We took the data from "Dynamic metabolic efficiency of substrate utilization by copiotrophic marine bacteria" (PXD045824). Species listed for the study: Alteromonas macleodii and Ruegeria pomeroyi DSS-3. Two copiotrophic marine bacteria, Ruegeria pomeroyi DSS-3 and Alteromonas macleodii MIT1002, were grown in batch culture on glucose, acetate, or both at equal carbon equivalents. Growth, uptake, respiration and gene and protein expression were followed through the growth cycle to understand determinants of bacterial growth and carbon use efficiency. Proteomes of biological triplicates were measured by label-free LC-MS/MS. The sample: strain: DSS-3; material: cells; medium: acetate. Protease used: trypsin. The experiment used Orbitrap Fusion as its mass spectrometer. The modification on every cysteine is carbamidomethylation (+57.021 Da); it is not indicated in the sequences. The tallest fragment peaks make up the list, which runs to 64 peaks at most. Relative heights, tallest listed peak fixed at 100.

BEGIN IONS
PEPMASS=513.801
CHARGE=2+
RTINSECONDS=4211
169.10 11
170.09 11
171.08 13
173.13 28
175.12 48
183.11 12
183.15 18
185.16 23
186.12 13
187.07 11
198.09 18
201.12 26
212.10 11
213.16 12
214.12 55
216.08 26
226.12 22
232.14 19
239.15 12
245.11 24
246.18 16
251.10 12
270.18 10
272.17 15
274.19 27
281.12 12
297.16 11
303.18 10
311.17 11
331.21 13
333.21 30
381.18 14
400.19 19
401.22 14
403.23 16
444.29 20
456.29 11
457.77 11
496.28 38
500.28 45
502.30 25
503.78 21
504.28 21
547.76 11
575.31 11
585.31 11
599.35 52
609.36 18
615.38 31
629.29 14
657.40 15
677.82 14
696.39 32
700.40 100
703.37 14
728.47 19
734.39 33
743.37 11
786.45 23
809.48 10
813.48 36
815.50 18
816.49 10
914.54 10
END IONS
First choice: NPSILVVER
Confidence in the match: probable
Lower-ranked matches: none in contention
Mods: none
Elemental formula: C45H79N13O14
Theoretical neutral mass: 1025.5869 Da
Explained intensity: 13%
Cleavages seen: 6 of 8
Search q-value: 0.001
Taxon: Ruegeria pomeroyi
Identified fragments: 175.12 [y1], 212.10 [b2], 281.12 [b3-H2O], 403.23 [y3], 502.30 [y4], 615.38 [y5], 728.47 [y6], 815.50 [y7]
Likely co-fragmented peptide: QSLSIYSVK, charge 2, m/z 512.79; its peaks: 246.18 [y2], 333.21 [y3], 496.28 [y4], 609.36 [y5], 696.39 [y6], 809.48 [y7]